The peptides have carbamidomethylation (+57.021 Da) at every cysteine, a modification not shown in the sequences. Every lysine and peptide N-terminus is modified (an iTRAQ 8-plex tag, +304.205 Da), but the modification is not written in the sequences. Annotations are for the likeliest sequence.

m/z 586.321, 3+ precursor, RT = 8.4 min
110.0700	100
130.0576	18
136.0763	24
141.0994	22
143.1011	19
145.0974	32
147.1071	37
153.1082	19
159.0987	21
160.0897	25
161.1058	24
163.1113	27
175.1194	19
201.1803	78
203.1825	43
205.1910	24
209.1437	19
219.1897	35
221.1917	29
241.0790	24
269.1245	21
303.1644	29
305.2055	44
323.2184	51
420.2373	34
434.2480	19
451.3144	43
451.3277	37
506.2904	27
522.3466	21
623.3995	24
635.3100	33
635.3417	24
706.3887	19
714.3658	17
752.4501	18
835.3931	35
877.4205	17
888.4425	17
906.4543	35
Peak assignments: 451.3144 is y1; 506.2904 is b2; 522.3466 is y2; 623.3995 is y3; 635.3417 is b3; 752.4501 is y4; 888.4425 is b6-H2O; 906.4543 is b6
Leading candidate: SNEAEAVETAK, probability 99%
Calculated monoisotopic mass: 1755.9464 Da; Explained intensity: 17%; Bond coverage: 7 of 10; Measured neutral mass: 1755.941 Da

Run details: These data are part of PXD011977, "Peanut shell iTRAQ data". The sample comes from Arachis hypogaea. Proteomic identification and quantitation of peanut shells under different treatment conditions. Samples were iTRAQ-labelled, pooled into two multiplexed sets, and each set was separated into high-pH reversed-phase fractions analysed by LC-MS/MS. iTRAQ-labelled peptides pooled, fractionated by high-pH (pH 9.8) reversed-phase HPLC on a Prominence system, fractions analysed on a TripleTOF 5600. Sample conditions: run type: fraction series; material: shell; extract: high-pH reversed-phase peptide fraction; itraq channels: mixed treatment conditions. The protease here was trypsin. Source instrument: TripleTOF 5600.